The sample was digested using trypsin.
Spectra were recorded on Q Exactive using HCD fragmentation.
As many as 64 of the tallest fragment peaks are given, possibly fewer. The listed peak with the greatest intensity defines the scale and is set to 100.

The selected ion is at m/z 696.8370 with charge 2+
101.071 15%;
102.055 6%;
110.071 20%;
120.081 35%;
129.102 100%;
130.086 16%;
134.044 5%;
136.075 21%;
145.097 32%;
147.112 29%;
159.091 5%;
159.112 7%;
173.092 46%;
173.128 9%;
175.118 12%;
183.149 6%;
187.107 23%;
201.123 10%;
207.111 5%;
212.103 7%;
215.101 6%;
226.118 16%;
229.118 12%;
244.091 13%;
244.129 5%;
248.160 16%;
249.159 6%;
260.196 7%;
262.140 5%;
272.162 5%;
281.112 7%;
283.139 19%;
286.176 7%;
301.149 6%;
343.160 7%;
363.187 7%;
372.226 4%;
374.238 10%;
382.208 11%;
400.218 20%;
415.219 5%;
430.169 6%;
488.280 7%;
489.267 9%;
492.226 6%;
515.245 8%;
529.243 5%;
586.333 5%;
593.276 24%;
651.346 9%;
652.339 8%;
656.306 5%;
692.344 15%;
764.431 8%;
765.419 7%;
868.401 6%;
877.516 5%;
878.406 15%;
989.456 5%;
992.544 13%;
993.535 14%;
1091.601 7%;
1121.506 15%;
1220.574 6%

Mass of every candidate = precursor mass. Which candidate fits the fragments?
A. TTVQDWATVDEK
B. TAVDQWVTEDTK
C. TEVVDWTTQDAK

B, that is, TAVDQWVTEDTK. Matching the b and y ions to the spectrum gives 1 for A, 11 for B and 1 for C.

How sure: 99%
Peaks accounted for:
  147.11 y1
  248.16 y2
  363.19 y3
  492.23 y4
  593.28 y5
  692.34 y6
  1121.51 y9
  1220.57 y10
  173.09 b2
  272.16 b3
  515.25 b5
  129.10 y1-H2O
  130.09 y1-NH3
  989.46 y8-NH3
  145.10 a2
  343.16 internal-VDQ
  430.17 internal-DQW
  529.24 internal-VDQW
  101.07 imm. Q
  102.06 imm. E
  159.09 imm. W